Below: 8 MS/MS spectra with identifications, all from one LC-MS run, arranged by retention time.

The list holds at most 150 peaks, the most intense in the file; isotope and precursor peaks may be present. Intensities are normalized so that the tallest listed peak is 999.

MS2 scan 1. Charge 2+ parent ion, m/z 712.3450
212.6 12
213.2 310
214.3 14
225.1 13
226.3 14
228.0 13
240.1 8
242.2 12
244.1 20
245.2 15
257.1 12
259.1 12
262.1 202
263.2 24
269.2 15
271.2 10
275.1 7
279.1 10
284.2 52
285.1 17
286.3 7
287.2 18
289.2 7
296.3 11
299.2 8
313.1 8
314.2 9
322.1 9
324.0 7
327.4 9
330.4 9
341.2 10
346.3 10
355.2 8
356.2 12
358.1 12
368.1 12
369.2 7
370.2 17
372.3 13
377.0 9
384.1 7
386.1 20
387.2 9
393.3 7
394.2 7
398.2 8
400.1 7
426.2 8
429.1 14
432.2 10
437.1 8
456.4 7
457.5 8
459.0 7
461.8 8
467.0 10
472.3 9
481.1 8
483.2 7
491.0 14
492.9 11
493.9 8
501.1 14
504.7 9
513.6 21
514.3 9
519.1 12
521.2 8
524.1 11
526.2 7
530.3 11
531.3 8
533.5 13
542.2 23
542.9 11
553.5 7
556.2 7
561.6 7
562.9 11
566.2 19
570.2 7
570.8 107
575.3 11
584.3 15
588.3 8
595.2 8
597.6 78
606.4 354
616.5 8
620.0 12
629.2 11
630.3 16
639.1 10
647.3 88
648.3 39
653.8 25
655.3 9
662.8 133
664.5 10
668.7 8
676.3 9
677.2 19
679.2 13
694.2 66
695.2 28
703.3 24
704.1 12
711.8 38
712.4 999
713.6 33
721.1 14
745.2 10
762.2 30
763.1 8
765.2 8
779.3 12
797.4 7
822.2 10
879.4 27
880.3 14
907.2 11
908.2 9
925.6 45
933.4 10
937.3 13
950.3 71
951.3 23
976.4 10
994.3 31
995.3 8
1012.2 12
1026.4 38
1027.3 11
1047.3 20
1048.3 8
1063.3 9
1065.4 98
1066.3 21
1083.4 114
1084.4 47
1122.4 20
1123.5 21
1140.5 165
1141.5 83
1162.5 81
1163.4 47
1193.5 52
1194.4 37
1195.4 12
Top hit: VIAGGTYDRNDDK (prob. 0.99)
Backbone bonds with an ion: 10 of 12
Identified fragments:
| m/z | ion |
|---|---|
| 606.4 | y11++ |
| 213.2 | b2 |
| 262.1 | y2 |
| 1140.5 | y10 |
| 662.8 | y12++ |
| 1083.4 | y9 |
| 570.8 | y10++ |
| 1065.4 | y9-H2O |
| 647.3 | y5 |
| 1141.5 | y10 13C |
| 1162.5 | b11 |
| 284.2 | b3 |
| 1193.5 | y11-H2O |
| 1084.4 | y9 13C |
| 1163.4 | b11 13C |
| 925.6 | y7 |
| 648.3 | y5 13C |
| 1026.4 | y8 |
| 762.2 | y6 |
| 1066.3 | y9-H2O 13C |
| 1122.4 | y10-H2O |
| 244.1 | y2-H2O |
| 370.2 | a5 |
| 1027.3 | y8 13C |
| 341.2 | b4 |
| 933.4 | b9 |
| 763.1 | y6 13C |
| 398.2 | b5 |

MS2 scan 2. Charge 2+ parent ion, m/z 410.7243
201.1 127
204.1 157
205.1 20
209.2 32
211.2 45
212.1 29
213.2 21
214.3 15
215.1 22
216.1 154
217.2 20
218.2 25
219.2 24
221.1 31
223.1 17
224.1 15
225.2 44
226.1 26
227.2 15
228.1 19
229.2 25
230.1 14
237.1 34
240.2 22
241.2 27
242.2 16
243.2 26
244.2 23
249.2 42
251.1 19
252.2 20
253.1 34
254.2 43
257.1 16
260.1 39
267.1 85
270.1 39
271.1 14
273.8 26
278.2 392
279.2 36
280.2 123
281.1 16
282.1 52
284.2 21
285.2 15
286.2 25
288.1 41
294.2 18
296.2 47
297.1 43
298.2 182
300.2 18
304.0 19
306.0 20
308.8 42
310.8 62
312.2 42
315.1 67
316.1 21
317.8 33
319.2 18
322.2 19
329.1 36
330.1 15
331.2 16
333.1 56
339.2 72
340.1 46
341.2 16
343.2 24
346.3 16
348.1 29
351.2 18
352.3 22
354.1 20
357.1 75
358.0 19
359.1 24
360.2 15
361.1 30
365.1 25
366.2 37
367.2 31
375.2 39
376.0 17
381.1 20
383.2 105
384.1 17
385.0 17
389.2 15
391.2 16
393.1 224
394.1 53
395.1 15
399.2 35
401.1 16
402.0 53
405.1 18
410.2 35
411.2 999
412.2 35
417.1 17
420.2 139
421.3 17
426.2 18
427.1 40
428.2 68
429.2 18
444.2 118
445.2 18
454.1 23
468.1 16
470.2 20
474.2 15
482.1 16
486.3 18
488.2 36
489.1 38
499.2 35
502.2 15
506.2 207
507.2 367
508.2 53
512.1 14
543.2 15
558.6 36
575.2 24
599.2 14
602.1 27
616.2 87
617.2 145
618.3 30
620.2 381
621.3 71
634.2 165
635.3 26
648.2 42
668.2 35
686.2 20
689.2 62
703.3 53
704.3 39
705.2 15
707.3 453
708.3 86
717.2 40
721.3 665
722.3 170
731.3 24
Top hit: LSLSSEGK (prob. 0.99)
Backbone bonds with an ion: 6 of 7
Identified fragments:
| m/z | ion |
|---|---|
| 707.3 | y7 |
| 620.2 | y6 |
| 507.2 | y5 |
| 204.1 | y2 |
| 617.2 | b6 |
| 420.2 | y4 |
| 201.1 | b2 |
| 383.2 | b4-H2O |
| 708.3 | y7 13C |
| 621.3 | y6 13C |
| 315.1 | y3-H2O |
| 310.8 | y6++ |
| 333.1 | y3 |
| 508.2 | y5 13C |
| 296.2 | b3-H2O |
| 618.3 | b6 13C |
| 286.2 | a3 |
| 421.3 | y4 13C |
| 384.1 | b4-H2O 13C |

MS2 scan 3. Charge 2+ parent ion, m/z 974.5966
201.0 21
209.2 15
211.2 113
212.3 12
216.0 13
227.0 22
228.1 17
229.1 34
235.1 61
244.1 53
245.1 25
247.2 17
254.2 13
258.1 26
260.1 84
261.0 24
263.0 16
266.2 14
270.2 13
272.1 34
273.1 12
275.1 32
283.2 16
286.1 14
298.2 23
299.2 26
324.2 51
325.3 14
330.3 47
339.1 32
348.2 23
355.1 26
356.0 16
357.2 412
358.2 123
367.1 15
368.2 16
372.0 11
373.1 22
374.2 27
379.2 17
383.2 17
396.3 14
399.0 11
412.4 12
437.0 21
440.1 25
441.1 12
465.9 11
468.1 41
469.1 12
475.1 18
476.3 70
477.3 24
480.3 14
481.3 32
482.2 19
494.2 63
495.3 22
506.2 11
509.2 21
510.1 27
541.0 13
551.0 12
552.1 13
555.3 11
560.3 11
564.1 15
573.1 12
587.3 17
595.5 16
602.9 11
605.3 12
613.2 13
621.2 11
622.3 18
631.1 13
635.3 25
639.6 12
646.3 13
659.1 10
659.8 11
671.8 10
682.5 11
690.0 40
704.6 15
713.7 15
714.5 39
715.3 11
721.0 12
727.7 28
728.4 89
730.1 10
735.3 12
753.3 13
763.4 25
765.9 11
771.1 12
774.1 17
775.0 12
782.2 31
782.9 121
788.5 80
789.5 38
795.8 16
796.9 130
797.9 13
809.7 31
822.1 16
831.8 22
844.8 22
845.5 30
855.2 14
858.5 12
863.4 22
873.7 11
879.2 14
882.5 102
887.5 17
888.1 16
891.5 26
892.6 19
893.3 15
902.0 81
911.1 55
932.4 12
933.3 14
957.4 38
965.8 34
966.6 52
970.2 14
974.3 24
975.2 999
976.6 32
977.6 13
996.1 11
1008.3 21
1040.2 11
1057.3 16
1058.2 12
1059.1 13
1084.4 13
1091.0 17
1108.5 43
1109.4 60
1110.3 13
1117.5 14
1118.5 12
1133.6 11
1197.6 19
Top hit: GKPLIIIRPESLHHPLK (prob. 0.99)
Backbone bonds with an ion: 8 of 16
Identified fragments:
| m/z | ion |
|---|---|
| 357.2 | y3 |
| 796.9 | b14++ |
| 358.2 | y3 13C |
| 882.5 | y15++ |
| 260.1 | y2 |
| 476.3 | y4-H2O |
| 494.2 | y4 |
| 965.8 | p-H2O++ |
| 891.5 | b8 |
| 495.3 | y4 13C |
| 892.6 | b8 13C |
| 622.3 | b6 |
| 379.2 | b4-NH3 |
| 368.2 | a4 |
| 283.2 | b3 |
| 266.2 | b3-NH3 |
| 396.3 | b4 |
| 605.3 | b6-NH3 |

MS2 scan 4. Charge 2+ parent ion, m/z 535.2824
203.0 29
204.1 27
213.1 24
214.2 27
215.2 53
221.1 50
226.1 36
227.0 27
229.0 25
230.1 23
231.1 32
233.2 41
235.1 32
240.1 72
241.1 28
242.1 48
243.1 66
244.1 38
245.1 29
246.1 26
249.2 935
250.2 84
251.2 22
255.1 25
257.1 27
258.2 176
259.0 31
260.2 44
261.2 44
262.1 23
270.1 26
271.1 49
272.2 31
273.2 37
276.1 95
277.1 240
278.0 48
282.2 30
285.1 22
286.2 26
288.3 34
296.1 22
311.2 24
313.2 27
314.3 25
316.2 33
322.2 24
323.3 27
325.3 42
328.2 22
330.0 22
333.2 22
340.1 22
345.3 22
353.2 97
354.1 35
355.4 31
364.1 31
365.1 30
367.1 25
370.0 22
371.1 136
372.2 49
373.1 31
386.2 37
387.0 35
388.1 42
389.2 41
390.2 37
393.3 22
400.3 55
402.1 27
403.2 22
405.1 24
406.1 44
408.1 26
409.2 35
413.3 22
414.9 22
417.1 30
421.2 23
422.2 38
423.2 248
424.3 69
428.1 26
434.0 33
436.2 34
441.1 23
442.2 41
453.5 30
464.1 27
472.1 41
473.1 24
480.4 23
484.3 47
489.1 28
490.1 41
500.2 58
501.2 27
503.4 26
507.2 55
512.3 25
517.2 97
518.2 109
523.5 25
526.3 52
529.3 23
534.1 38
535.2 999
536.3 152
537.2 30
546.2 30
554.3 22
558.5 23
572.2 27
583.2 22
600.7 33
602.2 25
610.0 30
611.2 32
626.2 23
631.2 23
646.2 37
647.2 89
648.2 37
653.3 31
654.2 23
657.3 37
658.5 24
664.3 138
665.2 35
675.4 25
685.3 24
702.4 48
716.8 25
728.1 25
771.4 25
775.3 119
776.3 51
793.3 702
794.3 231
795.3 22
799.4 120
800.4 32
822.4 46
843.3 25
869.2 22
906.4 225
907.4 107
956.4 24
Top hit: YLEQIFEK (prob. 0.99)
Backbone bonds with an ion: 4 of 7
Identified fragments:
| m/z | ion |
|---|---|
| 249.2 | a2 |
| 793.3 | y6 |
| 423.2 | y3 |
| 277.1 | b2 |
| 906.4 | y7 or b7-NH3 |
| 258.2 | y2-H2O |
| 664.3 | y5 |
| 775.3 | y6-H2O |
| 518.2 | y4-H2O |
| 517.2 | b4-NH3 |
| 276.1 | y2 |
| 647.2 | b5 |
| 424.3 | y3 13C |
| 648.2 | b5 13C |
| 665.2 | y5 13C |

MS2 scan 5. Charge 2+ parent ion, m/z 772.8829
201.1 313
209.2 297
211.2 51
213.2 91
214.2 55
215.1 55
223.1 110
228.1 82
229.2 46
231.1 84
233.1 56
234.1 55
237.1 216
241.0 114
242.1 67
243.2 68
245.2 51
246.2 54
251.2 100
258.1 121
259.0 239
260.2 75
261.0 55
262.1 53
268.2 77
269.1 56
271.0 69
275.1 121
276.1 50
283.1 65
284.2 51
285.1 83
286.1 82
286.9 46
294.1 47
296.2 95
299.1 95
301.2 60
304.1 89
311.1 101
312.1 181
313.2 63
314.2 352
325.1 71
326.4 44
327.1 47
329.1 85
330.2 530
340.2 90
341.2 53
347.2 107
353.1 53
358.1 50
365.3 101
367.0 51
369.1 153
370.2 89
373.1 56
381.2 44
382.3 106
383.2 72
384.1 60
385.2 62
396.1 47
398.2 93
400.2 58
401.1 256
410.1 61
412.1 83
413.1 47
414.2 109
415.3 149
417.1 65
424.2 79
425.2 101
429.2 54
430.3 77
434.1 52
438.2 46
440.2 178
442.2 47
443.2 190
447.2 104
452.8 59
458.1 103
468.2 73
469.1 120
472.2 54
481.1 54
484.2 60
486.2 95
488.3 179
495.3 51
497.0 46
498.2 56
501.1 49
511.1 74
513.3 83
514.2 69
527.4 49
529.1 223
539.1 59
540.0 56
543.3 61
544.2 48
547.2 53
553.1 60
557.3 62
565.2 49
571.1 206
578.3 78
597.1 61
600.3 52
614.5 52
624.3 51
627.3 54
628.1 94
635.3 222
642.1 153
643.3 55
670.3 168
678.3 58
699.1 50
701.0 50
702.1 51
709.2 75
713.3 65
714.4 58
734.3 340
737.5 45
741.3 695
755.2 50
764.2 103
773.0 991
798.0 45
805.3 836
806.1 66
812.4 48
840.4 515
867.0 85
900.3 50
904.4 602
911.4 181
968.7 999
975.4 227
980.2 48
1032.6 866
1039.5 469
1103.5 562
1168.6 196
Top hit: HVQSLLGTMMGQDK (prob. 0.90)
Backbone bonds with an ion: 6 of 13
Identified fragments:
| m/z | ion |
|---|---|
| 209.2 | a2 |
| 237.1 | b2 |
| 347.2 | b3-H2O |
| 447.2 | y4 |
| 764.2 | p-H2O++ |
| 365.3 | b3 |
| 424.2 | a4 |
| 578.3 | y5 |
| 709.2 | y6 |
| 678.3 | b6 |
| 429.2 | y4-H2O |

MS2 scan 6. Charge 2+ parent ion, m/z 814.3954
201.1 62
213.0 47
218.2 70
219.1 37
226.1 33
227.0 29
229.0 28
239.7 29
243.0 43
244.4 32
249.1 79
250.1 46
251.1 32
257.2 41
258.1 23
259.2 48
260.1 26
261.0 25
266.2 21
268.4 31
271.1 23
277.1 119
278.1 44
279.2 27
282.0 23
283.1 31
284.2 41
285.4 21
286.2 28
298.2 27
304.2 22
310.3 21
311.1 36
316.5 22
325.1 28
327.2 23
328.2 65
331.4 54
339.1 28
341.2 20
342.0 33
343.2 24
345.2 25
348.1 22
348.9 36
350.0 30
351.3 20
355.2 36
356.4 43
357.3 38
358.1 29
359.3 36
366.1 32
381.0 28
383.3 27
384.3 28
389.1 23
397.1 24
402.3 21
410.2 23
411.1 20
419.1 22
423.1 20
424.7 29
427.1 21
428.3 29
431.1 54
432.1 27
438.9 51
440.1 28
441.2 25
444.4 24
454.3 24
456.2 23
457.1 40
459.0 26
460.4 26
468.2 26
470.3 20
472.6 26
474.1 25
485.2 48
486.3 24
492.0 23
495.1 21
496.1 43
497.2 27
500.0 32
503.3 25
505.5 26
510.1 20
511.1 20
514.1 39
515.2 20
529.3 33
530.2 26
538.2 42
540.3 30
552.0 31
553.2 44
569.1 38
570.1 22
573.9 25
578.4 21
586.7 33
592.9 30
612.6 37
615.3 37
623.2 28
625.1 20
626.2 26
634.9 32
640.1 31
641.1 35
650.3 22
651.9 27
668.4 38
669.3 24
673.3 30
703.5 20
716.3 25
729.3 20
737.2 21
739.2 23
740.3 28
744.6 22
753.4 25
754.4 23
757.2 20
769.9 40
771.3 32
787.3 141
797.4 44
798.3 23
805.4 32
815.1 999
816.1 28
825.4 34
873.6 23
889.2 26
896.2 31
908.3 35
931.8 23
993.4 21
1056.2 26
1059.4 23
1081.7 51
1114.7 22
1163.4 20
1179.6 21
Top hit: M[+15.9949]EATVNAAALAQMYK (prob. 0.95)
Backbone bonds with an ion: 6 of 14
Identified fragments:
| m/z | ion |
|---|---|
| 277.1 | b2 |
| 249.1 | a2 |
| 431.1 | b4-H2O |
| 259.2 | b2-H2O |
| 805.4 | p-H2O++ |
| 753.4 | y6 |
| 1059.4 | b11 |
| 348.1 | b3 |
| 310.3 | y2 |
| 1179.6 | y11 |

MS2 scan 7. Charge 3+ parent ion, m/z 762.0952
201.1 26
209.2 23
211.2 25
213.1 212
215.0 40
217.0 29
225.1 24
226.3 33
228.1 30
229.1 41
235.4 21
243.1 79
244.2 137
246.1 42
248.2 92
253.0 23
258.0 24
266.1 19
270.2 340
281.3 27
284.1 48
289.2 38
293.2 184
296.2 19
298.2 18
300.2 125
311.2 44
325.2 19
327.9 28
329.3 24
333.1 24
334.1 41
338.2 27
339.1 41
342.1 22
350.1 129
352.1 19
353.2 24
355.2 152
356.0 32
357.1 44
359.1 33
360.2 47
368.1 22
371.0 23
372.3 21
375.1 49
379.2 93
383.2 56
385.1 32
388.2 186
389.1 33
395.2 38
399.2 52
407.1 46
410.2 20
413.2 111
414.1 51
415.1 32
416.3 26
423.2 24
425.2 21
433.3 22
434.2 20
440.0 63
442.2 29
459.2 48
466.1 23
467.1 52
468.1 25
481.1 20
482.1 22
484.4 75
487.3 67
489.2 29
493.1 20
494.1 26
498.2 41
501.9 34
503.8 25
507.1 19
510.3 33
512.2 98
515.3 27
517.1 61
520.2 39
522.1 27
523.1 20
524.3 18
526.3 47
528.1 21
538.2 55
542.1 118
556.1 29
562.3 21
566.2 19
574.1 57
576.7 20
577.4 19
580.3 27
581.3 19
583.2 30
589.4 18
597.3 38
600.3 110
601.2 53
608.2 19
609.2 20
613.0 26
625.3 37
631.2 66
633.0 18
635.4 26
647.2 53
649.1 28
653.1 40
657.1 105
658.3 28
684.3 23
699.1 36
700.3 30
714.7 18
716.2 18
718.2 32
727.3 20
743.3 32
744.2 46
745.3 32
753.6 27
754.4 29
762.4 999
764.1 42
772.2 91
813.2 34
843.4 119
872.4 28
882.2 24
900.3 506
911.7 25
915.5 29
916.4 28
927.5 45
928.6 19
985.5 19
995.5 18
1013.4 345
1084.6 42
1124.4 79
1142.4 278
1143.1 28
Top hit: VAYVKPAADLTDLNNVIVVNR (prob. 0.99)
Backbone bonds with an ion: 9 of 20
Identified fragments:
| m/z | ion |
|---|---|
| 388.2 | y3 |
| 244.2 | y4++ |
| 350.1 | y6++ |
| 843.4 | b16++ |
| 600.3 | y5 |
| 487.3 | y4 |
| 601.2 | y5 13C |
| 927.5 | y8 |
| 334.1 | b3 |
| 289.2 | y2 |
| 389.1 | y3 13C |
| 915.5 | b9 |
| 433.3 | b4 |
| 928.6 | y8 13C |

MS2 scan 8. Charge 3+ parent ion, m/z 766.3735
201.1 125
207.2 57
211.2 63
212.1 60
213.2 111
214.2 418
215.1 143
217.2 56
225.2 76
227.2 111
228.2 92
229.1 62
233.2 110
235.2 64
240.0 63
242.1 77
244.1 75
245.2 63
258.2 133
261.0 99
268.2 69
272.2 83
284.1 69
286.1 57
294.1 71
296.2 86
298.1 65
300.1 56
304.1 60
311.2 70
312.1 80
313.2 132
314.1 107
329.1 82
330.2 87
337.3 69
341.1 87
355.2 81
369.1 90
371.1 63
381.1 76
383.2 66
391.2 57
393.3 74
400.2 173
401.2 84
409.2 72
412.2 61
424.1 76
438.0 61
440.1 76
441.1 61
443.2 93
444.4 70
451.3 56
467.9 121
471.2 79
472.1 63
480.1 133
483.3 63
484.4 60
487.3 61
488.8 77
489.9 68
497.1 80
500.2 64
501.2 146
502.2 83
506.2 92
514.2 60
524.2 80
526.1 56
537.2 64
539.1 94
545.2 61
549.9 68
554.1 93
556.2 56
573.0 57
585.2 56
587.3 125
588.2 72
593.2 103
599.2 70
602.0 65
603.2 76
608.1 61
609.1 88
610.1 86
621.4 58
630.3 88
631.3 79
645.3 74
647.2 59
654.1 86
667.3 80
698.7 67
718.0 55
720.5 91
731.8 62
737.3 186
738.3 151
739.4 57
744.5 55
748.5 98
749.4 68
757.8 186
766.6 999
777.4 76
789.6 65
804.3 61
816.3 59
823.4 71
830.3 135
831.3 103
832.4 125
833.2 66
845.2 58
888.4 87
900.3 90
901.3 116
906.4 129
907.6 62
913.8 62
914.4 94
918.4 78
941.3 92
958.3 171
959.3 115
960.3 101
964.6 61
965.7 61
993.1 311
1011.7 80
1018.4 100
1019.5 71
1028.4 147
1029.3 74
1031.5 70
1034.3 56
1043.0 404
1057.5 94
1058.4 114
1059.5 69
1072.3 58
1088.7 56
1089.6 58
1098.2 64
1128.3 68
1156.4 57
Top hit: [-17.0265]-QTVC[+57.0215]ENTAAVIVQYPNFFGR (prob. 0.90)
Backbone bonds with an ion: 9 of 19
Identified fragments:
| m/z | ion |
|---|---|
| 214.2 | y2-H2O |
| 1043.0 | y18++ |
| 737.3 | y6 |
| 958.3 | b9 |
| 1028.4 | y8 |
| 959.3 | b9 13C |
| 1057.5 | b10 |
| 900.3 | y7 |
| 312.1 | b3 |
| 1029.3 | y8 13C |
| 284.1 | a3 |
| 816.3 | b7 |
| 526.1 | y4 |

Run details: The sample was prepared from Bacillus subtilis subsp. subtilis NCIB 3610 = ATCC 6051 = DSM 10. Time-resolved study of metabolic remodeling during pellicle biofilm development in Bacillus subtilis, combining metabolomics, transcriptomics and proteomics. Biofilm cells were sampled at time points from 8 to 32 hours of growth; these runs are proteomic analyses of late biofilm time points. Sample conditions: strain: NCIB 3610; material: pellicle biofilm cells; time: 28 h. The digesting enzyme was trypsin. The data were collected using HCD fragmentation. Expect fragment mass errors of up to 0.5 m/z.